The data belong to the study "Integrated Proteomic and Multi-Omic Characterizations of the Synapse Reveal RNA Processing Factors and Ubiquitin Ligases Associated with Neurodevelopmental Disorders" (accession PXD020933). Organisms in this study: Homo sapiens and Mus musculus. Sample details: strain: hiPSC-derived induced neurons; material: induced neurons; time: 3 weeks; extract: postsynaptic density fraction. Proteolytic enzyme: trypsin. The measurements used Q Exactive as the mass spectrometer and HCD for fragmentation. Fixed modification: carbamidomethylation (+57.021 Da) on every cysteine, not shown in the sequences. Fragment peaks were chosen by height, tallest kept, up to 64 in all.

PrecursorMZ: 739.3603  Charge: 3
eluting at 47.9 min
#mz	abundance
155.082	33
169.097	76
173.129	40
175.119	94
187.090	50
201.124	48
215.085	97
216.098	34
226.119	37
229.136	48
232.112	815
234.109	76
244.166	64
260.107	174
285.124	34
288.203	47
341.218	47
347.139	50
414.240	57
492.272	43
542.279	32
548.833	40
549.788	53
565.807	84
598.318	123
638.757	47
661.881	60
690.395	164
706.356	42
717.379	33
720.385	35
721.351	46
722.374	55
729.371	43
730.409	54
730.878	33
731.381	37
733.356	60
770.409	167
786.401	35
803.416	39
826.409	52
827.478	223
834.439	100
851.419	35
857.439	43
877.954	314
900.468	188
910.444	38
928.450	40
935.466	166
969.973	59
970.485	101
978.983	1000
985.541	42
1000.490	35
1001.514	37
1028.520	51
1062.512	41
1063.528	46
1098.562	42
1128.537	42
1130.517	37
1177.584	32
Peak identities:
  175.12 y1 +R
  827.48 y9
  414.24 y9++
  548.83 y11++ +RL
  661.88 y13++ +PE
  690.40 y14++ +G
  770.41 y15++ +C
  834.44 y16++ +Q
  877.95 y17++ +S
  935.47 y18++ +D
  978.98 y19++ +S
  1028.52 y20++ +V
  260.11 b2 +CV
  347.14 b3 +S
  638.76 b11++
  969.97 y19-H2O++
  232.11 a2
  733.36 prec-H2O+++
  155.08 internal GP
  216.10 internal SQ
  341.22 internal GGIL
Best match: CVSDSQCGPERLPGGGILTGR
Chance of being right: 0.99
Elemental formula: C89H150N30O32S2
Monoisotopic mass: 2215.0474 Da
Cleavages seen: 12 of 20
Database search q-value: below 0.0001
Protein: P2X purinoceptor 3 (P2RX3, P56373)
Residues: 116-136
Protein's organism: Homo sapiens